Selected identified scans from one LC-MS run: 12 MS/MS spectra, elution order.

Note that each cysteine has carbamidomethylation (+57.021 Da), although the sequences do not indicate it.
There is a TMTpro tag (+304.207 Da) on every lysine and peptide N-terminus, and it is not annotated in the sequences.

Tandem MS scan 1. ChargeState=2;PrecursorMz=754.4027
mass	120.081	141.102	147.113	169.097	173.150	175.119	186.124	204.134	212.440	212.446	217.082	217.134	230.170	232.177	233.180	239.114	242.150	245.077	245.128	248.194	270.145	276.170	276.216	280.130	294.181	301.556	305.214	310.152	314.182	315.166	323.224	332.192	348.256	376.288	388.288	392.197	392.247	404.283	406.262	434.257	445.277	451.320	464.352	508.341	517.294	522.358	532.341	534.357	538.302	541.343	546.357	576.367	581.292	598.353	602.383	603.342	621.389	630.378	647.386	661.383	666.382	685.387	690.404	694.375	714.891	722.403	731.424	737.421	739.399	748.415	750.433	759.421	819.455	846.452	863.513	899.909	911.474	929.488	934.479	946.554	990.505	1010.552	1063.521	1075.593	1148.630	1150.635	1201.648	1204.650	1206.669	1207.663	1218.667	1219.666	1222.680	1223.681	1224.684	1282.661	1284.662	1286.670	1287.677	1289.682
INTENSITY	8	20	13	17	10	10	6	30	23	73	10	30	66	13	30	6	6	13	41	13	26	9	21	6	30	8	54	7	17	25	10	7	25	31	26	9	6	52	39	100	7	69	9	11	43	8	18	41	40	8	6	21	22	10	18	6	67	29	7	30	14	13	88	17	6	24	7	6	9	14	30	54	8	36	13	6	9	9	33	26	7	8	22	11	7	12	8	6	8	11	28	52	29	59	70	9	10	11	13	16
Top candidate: EM[+15.9949]IESM[+15.9949]K
How sure: highly likely, 90%
Calculated mass: 1506.7919 Da
Peaks accounted for:
mz,ion
434.257,b1
451.320,y1
621.389,y3-CH4SO
759.421,b4-CH4SO
305.214,intact tag
517.294,b2-CH4SO
534.357,y2-CH4SO
406.262,a1
846.452,b5-CH4SO
750.433,y4-CH4SO
630.378,b3-CH4SO
722.403,parent-CH4SO^2
581.292,b2
694.375,b3
666.382,a3
863.513,y5-CH4SO
685.387,y3
598.353,y2
1010.552,y6-CH4SO

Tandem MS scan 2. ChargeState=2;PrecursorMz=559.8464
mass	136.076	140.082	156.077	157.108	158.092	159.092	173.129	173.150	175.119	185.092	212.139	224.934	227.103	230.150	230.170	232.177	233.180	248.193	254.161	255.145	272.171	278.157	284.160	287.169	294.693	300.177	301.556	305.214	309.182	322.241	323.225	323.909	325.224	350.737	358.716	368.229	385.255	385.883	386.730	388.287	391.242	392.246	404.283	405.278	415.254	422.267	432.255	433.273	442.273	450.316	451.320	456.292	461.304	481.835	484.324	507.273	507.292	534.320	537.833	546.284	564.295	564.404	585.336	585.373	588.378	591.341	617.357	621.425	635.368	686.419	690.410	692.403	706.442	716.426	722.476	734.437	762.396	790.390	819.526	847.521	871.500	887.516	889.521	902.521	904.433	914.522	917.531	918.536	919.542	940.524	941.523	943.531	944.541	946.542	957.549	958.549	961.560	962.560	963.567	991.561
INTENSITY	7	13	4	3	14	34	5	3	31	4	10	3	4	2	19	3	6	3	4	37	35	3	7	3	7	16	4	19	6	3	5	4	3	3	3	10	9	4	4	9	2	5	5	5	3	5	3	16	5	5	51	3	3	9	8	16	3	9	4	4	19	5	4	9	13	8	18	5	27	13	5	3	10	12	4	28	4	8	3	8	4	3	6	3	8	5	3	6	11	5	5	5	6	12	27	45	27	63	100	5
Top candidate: QTTVLPR
How sure: almost certain, 99%
Calculated mass: 1117.6780 Da
Peaks accounted for:
mz,ion
255.145,y2-NH3
272.171,y2
175.119,y1
734.437,b4
635.368,b3
305.214,intact tag
617.357,b3-H2O
433.273,b1
158.092,y1-NH3
686.419,y6
716.426,b4-H2O
368.229,y3-NH3
706.442,a4
385.255,y3
534.320,b2
585.373,y5
847.521,b5
484.324,y4
405.278,a1
254.161,y2-H2O
819.526,a5
157.108,y1-H2O
415.254,internal TTVL

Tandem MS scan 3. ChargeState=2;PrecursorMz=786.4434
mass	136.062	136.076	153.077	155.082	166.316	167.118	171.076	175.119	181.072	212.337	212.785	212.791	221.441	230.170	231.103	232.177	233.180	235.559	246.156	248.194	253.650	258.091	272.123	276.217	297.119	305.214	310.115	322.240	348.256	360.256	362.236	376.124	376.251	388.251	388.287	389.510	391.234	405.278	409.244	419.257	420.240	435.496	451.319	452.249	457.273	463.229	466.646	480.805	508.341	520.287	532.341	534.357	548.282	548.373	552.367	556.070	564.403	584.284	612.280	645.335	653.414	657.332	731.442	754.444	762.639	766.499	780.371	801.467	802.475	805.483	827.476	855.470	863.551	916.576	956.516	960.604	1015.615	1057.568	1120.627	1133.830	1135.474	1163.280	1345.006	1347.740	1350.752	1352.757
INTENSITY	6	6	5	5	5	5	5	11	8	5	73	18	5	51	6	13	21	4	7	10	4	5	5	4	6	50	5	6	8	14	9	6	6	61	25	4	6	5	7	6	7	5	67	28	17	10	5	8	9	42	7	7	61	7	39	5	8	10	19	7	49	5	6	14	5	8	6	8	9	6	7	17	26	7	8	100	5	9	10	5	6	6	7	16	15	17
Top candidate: M[+15.9949]CPPLTTK
How sure: almost certain, 99%
Calculated mass: 1570.8708 Da
Peaks accounted for:
mz,ion
960.604,y6
451.319,y1
548.282,b2-CH4SO
305.214,intact tag
653.414,y3
552.367,y2
452.249,b1
863.551,y5
612.280,b2
855.470,b5-CH4SO
754.444,parent-CH4SO^2
584.284,a2
1120.627,y7
1057.568,b7-CH4SO
956.516,b6-CH4SO
766.499,y4
480.805,y6^2
645.335,b3-CH4SO
534.357,y2-H2O
409.244,internal PPLT

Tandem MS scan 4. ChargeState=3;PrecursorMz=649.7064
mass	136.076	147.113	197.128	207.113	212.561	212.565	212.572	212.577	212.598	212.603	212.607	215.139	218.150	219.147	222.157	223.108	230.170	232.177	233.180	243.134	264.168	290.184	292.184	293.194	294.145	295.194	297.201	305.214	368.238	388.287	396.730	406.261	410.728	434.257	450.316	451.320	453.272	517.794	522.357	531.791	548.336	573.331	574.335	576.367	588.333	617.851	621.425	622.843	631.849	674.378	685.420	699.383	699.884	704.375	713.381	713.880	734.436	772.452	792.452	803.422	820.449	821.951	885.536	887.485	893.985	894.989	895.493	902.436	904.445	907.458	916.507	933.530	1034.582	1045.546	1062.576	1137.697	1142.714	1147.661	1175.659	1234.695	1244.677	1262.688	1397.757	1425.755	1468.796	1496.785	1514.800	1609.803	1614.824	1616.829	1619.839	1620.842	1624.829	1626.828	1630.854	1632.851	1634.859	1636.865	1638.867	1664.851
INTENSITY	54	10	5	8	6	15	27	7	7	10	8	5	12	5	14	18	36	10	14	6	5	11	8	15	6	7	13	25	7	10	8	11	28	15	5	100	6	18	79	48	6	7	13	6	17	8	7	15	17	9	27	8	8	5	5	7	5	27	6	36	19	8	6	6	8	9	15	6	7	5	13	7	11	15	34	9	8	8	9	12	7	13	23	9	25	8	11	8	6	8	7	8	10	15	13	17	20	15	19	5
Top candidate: ERTEIELSYAK
How sure: almost certain, 99%
Calculated mass: 1946.0970 Da
Peaks accounted for:
mz,ion
451.320,y1
522.357,y2
136.076,imm(Y)
531.791,b6^2
803.422,b4-NH3
1062.576,b6
410.728,b4^2
685.420,y3
772.452,y4
1468.796,a10
305.214,intact tag
1397.757,a9
820.449,b4
631.849,b8^2
588.333,b7^2
1045.546,b6-NH3
434.257,b1
622.843,b8-H2O^2
1262.688,b8
916.507,b5-NH3
1234.695,a8
406.261,a1
1034.582,a6
1175.659,b7
674.378,b3-NH3
1425.755,b9
1147.661,a7
1496.785,b10
713.880,b9^2+i
1244.677,b8-H2O
573.331,b2-NH3
933.530,b5
792.452,a4
243.134,internal EI
885.536,y5
713.381,b9^2
704.375,b9-H2O^2
215.139,internal EI-CO

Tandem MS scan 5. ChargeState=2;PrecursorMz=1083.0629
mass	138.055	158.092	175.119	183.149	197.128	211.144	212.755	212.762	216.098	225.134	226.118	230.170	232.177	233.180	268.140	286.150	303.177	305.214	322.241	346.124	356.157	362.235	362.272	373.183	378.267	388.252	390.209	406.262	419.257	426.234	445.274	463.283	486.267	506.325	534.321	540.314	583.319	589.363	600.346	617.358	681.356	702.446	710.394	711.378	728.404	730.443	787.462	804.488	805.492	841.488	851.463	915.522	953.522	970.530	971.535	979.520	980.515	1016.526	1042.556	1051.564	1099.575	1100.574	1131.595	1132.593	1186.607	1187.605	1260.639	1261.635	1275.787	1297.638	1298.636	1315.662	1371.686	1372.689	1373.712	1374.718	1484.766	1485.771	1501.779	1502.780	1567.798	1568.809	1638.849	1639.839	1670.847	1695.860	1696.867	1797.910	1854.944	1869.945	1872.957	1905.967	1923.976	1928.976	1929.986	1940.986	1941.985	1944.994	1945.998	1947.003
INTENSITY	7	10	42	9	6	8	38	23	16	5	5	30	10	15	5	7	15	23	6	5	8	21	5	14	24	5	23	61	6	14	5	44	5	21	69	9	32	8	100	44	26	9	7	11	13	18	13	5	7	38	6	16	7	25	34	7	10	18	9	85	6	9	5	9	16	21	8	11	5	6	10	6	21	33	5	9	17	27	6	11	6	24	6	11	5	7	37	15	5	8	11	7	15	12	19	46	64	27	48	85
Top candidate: TGAM[+15.9949]LGQSEELQPLSQR
How sure: almost certain, 99%
Calculated mass: 2164.1119 Da
Peaks accounted for:
mz,ion
600.346,y5
534.321,b3
406.262,b1
617.358,b4-CH4SO
463.283,b2
175.119,y1
841.488,y7
1372.689,y12+i
583.319,y5-NH3
1485.771,y13+i
681.356,b4
970.530,y8
378.267,a1
305.214,intact tag
390.209,y3
1187.605,y10+i
506.325,a3
1371.686,y12
730.443,b5-CH4SO
1484.766,y13
1186.607,y10
915.522,b7-CH4SO
303.177,y2
426.234,internal QPLS
373.183,y3-NH3
728.404,y6
787.462,b6-CH4SO
711.378,y6-NH3
1261.635,b10-CH4SO+i
1639.839,y15-CH4SO+i
158.092,y1-NH3
1260.639,b10-CH4SO
710.394,y6-H2O
1695.860,y16-CH4SO
286.150,y2-NH3
979.520,b7
1567.798,y14-CH4SO
1297.638,y11-NH3
1501.779,b12-CH4SO
1638.849,y15-CH4SO
851.463,b6
1099.575,y9
445.274,b2-H2O
1131.595,b9-CH4SO
346.124,internal SEE
486.267,y4-NH3

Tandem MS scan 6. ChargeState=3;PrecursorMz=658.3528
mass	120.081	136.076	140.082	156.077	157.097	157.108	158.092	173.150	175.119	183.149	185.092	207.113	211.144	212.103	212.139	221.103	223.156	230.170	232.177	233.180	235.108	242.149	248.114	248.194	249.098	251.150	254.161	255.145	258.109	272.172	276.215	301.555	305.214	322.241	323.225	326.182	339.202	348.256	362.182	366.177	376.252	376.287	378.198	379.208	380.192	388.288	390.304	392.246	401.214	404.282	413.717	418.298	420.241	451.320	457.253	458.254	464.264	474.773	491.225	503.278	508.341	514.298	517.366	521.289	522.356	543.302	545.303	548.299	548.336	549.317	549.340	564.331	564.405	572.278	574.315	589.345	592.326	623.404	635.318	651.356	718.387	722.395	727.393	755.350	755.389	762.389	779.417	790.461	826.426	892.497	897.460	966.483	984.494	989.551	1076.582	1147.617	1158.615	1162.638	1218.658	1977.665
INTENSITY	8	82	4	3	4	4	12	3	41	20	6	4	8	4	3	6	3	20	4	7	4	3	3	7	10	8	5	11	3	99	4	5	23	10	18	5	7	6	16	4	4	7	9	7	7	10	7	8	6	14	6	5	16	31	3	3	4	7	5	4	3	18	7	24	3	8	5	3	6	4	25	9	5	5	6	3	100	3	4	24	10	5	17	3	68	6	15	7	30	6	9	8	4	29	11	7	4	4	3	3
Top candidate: DTAYAASPLQHLEPR
How sure: almost certain, 99%
Calculated mass: 1972.0339 Da
Peaks accounted for:
mz,ion
592.326,b3
272.172,y2
136.076,imm(Y)
755.389,b4
175.119,y1
826.426,b5
989.551,y8
521.289,b2
651.356,y5
305.214,intact tag
183.149,internal PL-CO
514.298,y4
727.393,a4
362.182,internal HLE-H2O
420.241,b1
779.417,y6
158.092,y1-NH3
255.145,y2-NH3
1076.582,y9
718.387,internal PLQHLE
564.331,a3
897.460,b6
392.246,a1
966.483,b7-H2O
211.144,internal PL
251.150,internal HL
379.208,internal LQH
1147.617,y10
380.192,internal HLE
339.202,internal PLQ
762.389,y6-NH3
892.497,y7
185.092,internal SP
574.315,y10^2
401.214,y3
326.182,y5^2
254.161,y2-H2O
984.494,b7
157.097,internal SP-CO
157.108,y1-H2O
235.108,internal AY
207.113,internal AY-CO
503.278,b2-H2O
223.156,internal HL-CO
242.149,internal LQ
589.345,internal PLQHL
1218.658,y11

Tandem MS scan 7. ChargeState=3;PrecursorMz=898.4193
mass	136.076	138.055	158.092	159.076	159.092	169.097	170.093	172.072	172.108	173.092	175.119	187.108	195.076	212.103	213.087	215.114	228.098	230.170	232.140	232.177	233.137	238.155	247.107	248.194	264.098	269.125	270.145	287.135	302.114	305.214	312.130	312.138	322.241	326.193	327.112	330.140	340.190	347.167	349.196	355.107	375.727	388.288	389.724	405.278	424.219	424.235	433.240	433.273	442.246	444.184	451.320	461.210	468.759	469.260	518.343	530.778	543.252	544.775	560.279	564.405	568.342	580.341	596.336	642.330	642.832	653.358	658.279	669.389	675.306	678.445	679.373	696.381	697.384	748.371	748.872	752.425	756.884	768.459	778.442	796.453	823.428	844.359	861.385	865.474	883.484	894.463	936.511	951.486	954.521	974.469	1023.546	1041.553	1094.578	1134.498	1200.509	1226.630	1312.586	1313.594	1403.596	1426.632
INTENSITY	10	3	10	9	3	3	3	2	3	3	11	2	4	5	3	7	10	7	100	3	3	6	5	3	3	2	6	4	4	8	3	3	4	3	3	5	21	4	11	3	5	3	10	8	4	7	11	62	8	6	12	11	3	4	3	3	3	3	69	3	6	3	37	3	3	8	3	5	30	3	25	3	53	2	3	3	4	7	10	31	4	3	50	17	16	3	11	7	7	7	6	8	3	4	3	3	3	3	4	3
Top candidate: QYTVSASANGEM[+15.9949]CLWDVNDGR
How sure: highly likely, 90%
Calculated mass: 2692.2182 Da
Peaks accounted for:
mz,ion
232.140,y2
560.279,y5
433.273,b1
697.384,b3
861.385,y7
596.336,b2
796.453,b4
675.306,y6
679.373,b3-H2O
865.474,b5-H2O
883.484,b5
175.119,y1
936.511,b6-H2O
461.210,y4
158.092,y1-NH3
136.076,imm(Y)
778.442,b4-H2O
159.076,internal SA
1041.553,b7
305.214,intact tag
405.278,a1
974.469,y8
954.521,b6
215.114,y2-NH3
768.459,a4
1023.546,b7-H2O
568.342,a2
444.184,y4-NH3
330.140,y3-NH3
669.389,a3
1403.596,y12-CH4SO
347.167,y3
1134.498,y9
302.114,internal WD
658.279,y6-NH3
159.092,imm(W)
169.097,internal VS-H2O
844.359,y7-NH3
1094.578,b8-H2O
543.252,y5-NH3
1226.630,b9
187.108,internal VS
172.072,internal NG

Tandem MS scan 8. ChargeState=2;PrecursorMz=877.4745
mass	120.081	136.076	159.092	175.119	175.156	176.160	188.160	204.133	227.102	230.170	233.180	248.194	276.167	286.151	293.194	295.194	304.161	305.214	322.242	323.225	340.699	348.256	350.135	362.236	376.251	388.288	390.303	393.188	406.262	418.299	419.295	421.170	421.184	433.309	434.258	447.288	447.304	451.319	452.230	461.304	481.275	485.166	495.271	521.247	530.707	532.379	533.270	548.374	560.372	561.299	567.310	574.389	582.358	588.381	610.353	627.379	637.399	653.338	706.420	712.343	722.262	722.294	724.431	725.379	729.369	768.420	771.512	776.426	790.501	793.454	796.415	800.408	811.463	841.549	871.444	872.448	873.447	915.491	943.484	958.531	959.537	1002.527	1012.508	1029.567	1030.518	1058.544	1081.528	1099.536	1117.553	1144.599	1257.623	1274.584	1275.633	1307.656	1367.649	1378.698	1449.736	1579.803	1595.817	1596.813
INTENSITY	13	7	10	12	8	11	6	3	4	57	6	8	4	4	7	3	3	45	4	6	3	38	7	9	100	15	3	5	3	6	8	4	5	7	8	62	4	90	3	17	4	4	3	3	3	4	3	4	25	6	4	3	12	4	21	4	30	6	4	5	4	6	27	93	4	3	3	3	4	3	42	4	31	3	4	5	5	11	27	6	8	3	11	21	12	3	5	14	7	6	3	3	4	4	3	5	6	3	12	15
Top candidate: AAYDAFSSWK
How sure: almost certain, 99%
Calculated mass: 1752.9332 Da
Peaks accounted for:
mz,ion
376.251,b1
725.379,b4
451.319,y1
447.288,b2
305.214,intact tag
796.415,b5
348.256,a1
811.463,y4
637.399,y2
943.484,b6
724.431,y3
610.353,b3
1029.567,y6
1099.536,b8-H2O
120.081,imm(F)
1030.518,b7
582.358,a3
915.491,a6
1012.508,b7-H2O
159.092,imm(W)
419.295,a2
959.537,y5+i
136.076,imm(Y)
1117.553,b8
350.135,internal AYD
433.309,y1-H2O
958.531,y5
1144.599,y7
1378.698,y9
1307.656,y8
421.170,internal AYDA
706.420,y3-H2O
1002.527,a7
793.454,y4-H2O
768.420,a5

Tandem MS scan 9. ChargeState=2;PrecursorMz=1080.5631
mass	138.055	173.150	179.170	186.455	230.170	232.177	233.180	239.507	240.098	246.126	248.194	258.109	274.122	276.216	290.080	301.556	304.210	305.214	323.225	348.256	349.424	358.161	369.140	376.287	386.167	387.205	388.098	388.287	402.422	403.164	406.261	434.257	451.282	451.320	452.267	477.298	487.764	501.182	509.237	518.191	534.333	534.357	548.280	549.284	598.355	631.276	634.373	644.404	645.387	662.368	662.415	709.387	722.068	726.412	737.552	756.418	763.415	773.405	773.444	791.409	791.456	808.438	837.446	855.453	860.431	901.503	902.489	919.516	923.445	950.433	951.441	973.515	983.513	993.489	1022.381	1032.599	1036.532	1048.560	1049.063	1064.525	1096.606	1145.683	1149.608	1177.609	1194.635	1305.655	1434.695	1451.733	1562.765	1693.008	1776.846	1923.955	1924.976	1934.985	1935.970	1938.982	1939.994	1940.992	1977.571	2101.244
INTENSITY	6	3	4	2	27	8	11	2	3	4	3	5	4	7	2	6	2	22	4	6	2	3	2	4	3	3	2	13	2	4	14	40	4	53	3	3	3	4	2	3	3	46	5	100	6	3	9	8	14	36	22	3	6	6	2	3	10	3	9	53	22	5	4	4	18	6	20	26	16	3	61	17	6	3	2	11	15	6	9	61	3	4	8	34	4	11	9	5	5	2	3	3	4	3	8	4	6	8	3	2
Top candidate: EDLECLIQEQM[+15.9949]K
How sure: almost certain, 99%
Calculated mass: 2159.1099 Da
Peaks accounted for:
mz,ion
549.284,b2
1064.525,b6
951.441,b5
791.409,b4
451.320,y1
534.357,y2-CH4SO
434.257,b1
662.368,b3
1177.609,b7
919.516,y5-CH4SO
305.214,intact tag
662.415,y3-CH4SO
791.456,y4-CH4SO
923.445,a5
1036.532,a6
406.261,a1
1032.599,y6-CH4SO
763.415,a4
634.373,a3
1049.063,parent-CH4SO^2+i
1149.608,a7
726.412,y3
983.513,y5
598.355,y2
1048.560,parent-CH4SO^2
1562.765,b10
258.109,internal QE
837.446,y4-H2O
274.122,internal CL
246.126,internal CL-CO
855.453,y4
1145.683,y7-CH4SO
403.164,internal LEC
387.205,internal CLI
240.098,internal QE-H2O
1096.606,y6
386.167,internal QEQ
358.161,internal DLE
709.387,y3-NH3
773.405,b4-H2O
518.191,internal DLEC
290.080,internal EC

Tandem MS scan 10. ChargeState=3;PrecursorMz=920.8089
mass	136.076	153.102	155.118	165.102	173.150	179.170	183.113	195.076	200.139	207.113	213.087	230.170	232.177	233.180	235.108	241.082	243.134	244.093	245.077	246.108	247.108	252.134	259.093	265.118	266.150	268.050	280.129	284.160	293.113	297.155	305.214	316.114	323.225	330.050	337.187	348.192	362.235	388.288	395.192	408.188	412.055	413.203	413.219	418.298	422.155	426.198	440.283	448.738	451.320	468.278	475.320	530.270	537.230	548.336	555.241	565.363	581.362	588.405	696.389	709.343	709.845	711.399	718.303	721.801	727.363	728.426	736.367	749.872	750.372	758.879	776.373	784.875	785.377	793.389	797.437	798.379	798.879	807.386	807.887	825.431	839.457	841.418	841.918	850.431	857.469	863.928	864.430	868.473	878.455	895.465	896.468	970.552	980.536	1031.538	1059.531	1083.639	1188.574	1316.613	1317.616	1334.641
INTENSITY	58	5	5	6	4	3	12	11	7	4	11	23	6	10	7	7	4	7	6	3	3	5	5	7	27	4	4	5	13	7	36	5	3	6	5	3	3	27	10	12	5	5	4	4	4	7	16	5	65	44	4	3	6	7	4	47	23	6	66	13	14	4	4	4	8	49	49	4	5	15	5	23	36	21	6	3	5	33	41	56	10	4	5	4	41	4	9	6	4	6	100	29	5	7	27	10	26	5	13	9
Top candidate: YLDEAYEEM[+15.9949]VNIIEYNK
How sure: highly likely, 90%
Calculated mass: 2759.3861 Da
Peaks accounted for:
mz,ion
896.468,b5
696.389,b3
451.320,y1
136.076,imm(Y)
825.431,b4
728.426,y3
565.363,y2
468.278,b1
857.469,y4
305.214,intact tag
970.552,y5
1059.531,b6
1188.574,b7
581.362,b2
440.283,a1
1317.616,b8
293.113,internal YE
839.457,y4-H2O
1083.639,y6
235.108,internal AY
548.336,y2-NH3
1031.538,a6
265.118,internal YE-CO
241.082,internal EE-H2O
245.077,internal DE
868.473,a5
797.437,a4
259.093,internal EE
316.114,internal DEA
207.113,internal AY-CO
711.399,y3-NH3
243.134,internal IE
878.455,b5-H2O
422.155,internal YEE

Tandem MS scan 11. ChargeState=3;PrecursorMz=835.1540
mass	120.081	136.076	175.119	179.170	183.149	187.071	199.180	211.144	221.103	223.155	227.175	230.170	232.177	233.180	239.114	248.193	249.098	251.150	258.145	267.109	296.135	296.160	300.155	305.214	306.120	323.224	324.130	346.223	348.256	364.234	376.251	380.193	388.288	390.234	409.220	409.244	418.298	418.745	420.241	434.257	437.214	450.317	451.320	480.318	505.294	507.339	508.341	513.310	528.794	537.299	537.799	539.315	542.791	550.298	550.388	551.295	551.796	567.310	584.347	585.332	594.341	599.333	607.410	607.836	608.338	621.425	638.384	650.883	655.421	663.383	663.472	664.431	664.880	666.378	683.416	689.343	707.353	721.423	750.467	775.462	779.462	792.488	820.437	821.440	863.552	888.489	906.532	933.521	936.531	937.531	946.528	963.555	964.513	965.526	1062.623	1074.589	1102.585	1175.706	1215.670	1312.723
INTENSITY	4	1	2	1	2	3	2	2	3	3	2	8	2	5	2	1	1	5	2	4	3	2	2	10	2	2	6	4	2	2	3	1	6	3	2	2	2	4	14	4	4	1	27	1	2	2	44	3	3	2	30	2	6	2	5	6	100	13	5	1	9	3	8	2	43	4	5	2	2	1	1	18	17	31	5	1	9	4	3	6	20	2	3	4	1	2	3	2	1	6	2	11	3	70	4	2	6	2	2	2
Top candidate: DFVLGEHLLLVGNQGVGK
How sure: almost certain, 99%
Calculated mass: 2502.4455 Da
Peaks accounted for:
mz,ion
551.796,b7^2
965.526,b6
508.341,y2
608.338,b8^2
666.378,b3
451.320,y1
779.462,b4
664.431,y4
664.880,b9^2
420.241,b1
567.310,b2
963.555,y7
305.214,intact tag
607.410,y3
1102.585,b7
937.531,a6
542.791,b7-H2O^2
324.130,internal GEH
775.462,y5-NH3
251.150,internal HL
638.384,a3
120.081,imm(F)
437.214,internal LGEH
721.423,b10^2
1062.623,y8
267.109,internal EH
223.155,internal HL-CO
187.071,internal GE
599.333,b8-H2O^2
906.532,y6
539.315,a2
946.528,y7-NH3
300.155,internal LGE
792.488,y5
199.180,internal LL-CO
1175.706,y9
227.175,internal LL
306.120,internal GEH-H2O
1215.670,b8
239.114,internal EH-CO
364.234,internal HLL
1074.589,a7
380.193,internal EHL
249.098,internal EH-H2O

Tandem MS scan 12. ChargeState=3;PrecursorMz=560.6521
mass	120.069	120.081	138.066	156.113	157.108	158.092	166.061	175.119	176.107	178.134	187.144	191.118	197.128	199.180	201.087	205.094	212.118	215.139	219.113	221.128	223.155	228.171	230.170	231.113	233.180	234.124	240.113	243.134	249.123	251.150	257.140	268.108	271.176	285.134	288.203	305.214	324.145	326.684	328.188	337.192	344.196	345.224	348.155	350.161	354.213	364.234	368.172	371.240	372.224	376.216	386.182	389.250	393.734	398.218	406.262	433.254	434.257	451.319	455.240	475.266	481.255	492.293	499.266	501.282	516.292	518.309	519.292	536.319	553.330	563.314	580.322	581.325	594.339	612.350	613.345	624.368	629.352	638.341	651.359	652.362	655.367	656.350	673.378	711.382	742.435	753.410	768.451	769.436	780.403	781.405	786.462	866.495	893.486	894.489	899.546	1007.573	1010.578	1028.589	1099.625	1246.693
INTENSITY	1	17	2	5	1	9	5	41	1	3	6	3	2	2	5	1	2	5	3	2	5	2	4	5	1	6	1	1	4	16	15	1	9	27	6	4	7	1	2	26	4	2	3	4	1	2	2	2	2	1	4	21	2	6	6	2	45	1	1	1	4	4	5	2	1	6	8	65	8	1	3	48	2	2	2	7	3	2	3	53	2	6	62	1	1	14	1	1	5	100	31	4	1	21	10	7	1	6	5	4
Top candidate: EFAEILHFTLR
How sure: almost certain, 99%
Calculated mass: 1678.9367 Da
Peaks accounted for:
mz,ion
781.405,b4
536.319,y4
673.378,y5
652.362,b3
581.325,b2
434.257,b1
175.119,y1
786.462,y6
285.134,internal HF
337.192,y5^2
389.250,y3
894.489,b5
120.081,imm(F)
251.150,internal LH
257.140,internal HF-CO
753.410,a4
899.546,y7
158.092,y1-NH3
271.176,y2-NH3
519.292,y4-NH3
553.330,a2
624.368,a3
1007.573,b6
288.203,y2
398.218,internal LHF
1028.589,y8
518.309,y4-H2O
406.262,a1
656.350,y5-NH3
187.144,internal TL-CO
1099.625,y9
201.087,internal AE
223.155,internal LH-CO
215.139,internal TL
499.266,internal LHFT
231.113,internal FT-H2O
386.182,internal HFT
866.495,a5
1246.693,y10
249.123,internal FT
305.214,intact tag
348.155,internal FAE
219.113,internal FA
191.118,internal FA-CO
364.234,internal ILH
655.367,y5-H2O
372.224,y3-NH3
393.734,y6^2
197.128,internal TL-H2O
368.172,internal HFT-H2O
221.128,internal FT-CO
371.240,y3-H2O
328.188,y5-H2O^2
157.108,y1-H2O
1010.578,y8-H2O
563.314,b2-H2O
768.451,y6-H2O
769.436,y6-NH3
243.134,internal EI

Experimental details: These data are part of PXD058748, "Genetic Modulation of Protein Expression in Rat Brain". Material from Rattus norvegicus was analysed. Sample conditions: material: whole brain. Peptides were produced with trypsin as the protease. Instrument used: Orbitrap Fusion. Fragmentation used: HCD.